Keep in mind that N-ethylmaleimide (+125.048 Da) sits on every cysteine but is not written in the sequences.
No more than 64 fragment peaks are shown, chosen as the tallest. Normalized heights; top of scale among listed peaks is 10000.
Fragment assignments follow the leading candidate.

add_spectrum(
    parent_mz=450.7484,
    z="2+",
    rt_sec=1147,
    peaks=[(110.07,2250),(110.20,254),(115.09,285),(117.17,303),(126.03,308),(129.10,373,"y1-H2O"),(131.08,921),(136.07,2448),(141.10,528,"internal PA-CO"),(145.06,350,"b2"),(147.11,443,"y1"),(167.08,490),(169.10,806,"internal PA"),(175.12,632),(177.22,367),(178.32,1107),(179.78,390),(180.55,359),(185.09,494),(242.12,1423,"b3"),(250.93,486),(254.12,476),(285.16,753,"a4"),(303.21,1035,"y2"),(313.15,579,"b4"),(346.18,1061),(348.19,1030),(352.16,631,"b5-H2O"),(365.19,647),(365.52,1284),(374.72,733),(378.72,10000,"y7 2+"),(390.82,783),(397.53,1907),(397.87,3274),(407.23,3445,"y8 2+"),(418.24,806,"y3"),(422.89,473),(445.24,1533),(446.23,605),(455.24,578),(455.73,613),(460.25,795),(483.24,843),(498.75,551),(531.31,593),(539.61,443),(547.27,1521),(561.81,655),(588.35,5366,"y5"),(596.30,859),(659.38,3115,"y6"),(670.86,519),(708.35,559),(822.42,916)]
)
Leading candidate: SGPAGIDRK (0.99)
PTMs: none | Chemical formula: C37H65N13O13 | Theoretical neutral mass: 899.4825 Da | Error: -0.3 ppm | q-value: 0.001 | Specificity: one end was not made by the enzyme | Residues whose order the peaks leave open: G5-I6

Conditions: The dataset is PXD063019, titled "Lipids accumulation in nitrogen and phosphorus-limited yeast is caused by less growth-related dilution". Species in the dataset: Yarrowia lipolytica and Rhodotorula toruloides. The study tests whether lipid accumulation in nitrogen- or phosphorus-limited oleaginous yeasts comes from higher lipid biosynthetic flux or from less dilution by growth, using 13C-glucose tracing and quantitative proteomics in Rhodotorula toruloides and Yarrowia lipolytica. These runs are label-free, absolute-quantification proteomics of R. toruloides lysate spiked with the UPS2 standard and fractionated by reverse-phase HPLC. Experimental condition: strain: IFO0880; material: cells; method: label-free data-dependent acquisition, Orbitrap Fusion Lumos. Digestion enzyme: trypsin. Fragmentation mode: HCD.